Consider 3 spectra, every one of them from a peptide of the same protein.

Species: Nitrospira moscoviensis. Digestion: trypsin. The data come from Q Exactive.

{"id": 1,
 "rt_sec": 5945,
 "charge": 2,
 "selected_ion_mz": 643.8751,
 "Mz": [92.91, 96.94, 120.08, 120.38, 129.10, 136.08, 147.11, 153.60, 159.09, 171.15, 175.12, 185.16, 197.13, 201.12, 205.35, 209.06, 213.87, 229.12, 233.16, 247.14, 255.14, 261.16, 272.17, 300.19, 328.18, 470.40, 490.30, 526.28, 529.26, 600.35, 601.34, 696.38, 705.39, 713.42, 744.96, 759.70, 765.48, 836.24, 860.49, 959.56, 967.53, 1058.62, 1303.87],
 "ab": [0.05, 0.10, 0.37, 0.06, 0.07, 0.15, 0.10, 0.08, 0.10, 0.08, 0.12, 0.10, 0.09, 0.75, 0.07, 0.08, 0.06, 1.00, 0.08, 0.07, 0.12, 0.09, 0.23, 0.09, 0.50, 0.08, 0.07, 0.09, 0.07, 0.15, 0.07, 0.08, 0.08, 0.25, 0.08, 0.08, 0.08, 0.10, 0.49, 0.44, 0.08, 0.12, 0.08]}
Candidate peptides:
  DLVVFLTNLPR (high)
Identified fragments: 120.08 [imm F], 175.12 [y1+], 201.12 [a2+], 229.12 [b2+], 233.16 [internal FL-CO], 247.14 [internal VF], 255.14 [y2-NH3+], 261.16 [internal FL], 272.17 [y2+], 300.19 [a3+], 328.18 [b3+], 600.35 [y5+], 713.42 [y6+], 860.49 [y7+], 959.56 [y8+]

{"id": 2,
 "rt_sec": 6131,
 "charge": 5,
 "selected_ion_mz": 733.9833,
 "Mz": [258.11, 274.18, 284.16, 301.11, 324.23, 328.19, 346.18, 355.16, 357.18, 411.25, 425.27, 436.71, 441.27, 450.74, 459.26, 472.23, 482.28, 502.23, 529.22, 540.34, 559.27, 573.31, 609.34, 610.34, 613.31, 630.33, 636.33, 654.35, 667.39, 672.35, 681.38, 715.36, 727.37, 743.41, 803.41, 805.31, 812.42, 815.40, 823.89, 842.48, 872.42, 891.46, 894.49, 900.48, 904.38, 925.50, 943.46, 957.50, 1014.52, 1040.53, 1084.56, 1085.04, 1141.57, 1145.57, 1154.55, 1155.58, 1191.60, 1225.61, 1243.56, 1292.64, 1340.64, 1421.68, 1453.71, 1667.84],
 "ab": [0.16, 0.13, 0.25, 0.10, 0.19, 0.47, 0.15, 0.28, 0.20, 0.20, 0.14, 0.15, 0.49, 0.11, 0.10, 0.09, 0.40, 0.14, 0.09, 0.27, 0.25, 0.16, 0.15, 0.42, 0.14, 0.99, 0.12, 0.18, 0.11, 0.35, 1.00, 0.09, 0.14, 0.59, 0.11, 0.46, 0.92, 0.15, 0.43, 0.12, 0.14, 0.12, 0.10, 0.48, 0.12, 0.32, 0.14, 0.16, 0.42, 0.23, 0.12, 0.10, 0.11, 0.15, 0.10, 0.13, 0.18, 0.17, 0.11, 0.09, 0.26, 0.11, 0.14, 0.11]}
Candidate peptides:
  TTVEQIMSAPILTIEENKTLLDANDLMAQAHVR (high)
Identified fragments: 258.11 [internal EQ], 274.18 [y2+], 284.16 [b3-H2O+], 301.11 [internal DAN], 324.23 [internal PIL], 357.18 [internal VEQ], 411.25 [y3+], 425.27 [internal PILT], 482.28 [y4+], 502.23 [internal EQIM], 559.27 [b5+], 610.34 [y5+], 613.31 [y11++], 654.35 [b6-H2O+], 672.35 [b6+], 681.38 [y6+], 727.37 [y13++], 803.41 [b7+], 812.42 [y7+], 872.42 [b8-H2O+], 925.50 [y8+], 943.46 [b9-H2O+], 1040.53 [y9+], 1084.56 [y19++], 1154.55 [y10+], 1191.60 [y21++], 1225.61 [y11+], 1340.64 [y12+], 1453.71 [y13+], 1667.84 [y15+]

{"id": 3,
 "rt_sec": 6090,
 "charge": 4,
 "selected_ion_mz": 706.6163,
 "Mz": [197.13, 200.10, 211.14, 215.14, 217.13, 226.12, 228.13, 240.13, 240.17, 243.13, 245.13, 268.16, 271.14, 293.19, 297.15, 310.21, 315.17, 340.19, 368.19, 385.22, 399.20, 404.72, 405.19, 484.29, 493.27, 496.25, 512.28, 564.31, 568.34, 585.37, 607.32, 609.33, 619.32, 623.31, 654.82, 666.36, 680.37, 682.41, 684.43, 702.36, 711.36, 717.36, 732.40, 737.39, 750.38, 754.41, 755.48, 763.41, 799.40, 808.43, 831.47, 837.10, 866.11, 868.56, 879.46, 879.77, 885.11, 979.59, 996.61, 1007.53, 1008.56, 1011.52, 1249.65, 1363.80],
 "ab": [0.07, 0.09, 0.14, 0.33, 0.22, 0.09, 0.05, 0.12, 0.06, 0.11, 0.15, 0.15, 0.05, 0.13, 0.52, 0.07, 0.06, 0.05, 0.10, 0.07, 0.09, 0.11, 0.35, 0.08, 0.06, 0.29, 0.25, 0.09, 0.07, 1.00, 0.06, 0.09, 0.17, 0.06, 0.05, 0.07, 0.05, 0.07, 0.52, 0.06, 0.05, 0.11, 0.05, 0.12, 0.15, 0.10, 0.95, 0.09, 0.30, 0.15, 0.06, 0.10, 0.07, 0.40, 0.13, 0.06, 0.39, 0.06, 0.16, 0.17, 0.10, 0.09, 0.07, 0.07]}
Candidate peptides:
  GIGSLFVTNDREIIGILTDTDMMRR (high)
Identified fragments: 228.13 [b3+], 297.15 [y4++], 315.17 [b4+], 405.19 [y6++], 607.32 [y15+++], 654.82 [y11++], 702.36 [p-NH3++++], 711.36 [y12++], 717.36 [y18+++], 750.38 [y19+++], 799.40 [y20+++], 837.10 [y21+++], 866.11 [y22+++], 885.11 [y23+++]
Another precursor seems to contribute: EIPFPGLPGAAAQIAVPLVTR/3 at m/z 706.41, with 243.13 [b2+], 585.37 [y5+], 754.41 [b7+], 755.48 [y7+], 868.56 [y8+], 996.61 [y9+], 1249.65 [b13+], 1363.80 [y14+]

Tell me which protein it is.
CBS domain-containing protein (NITMOv2_1775, A0A0K2GB69).

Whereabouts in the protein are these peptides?
GIGSLFVTNDREIIGILTDTDMMRR (34-58), TTVEQIMSAPILTIEENKTLLDANDLMAQAHVR (69-101), DLVVFLTNLPR (119-129).

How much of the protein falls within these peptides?
Covered: 69 of 130 residues = 53%.